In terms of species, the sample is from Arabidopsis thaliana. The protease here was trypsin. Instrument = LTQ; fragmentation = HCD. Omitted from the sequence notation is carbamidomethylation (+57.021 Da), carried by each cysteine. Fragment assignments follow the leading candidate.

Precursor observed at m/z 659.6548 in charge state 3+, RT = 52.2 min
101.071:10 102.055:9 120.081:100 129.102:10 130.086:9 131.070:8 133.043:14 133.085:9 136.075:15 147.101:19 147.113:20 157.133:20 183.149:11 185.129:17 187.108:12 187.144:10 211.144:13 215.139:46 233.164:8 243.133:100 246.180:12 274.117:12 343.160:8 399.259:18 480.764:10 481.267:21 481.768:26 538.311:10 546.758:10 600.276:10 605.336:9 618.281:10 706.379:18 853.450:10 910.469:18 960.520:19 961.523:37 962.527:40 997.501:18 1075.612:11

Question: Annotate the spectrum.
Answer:
mz,ion
147.113,y1
246.180,y2
605.336,y5
706.379,y6
853.450,y7
910.469,y8
997.501,y9
185.129,b2
618.281,b6
129.102,y1-H2O
130.086,y1-NH3
600.276,b6-H2O
157.133,a2
120.081,immonium F
133.043,immonium C(cam)

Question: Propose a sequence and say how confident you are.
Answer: LACSSVFGSASGFTDMLVK 99%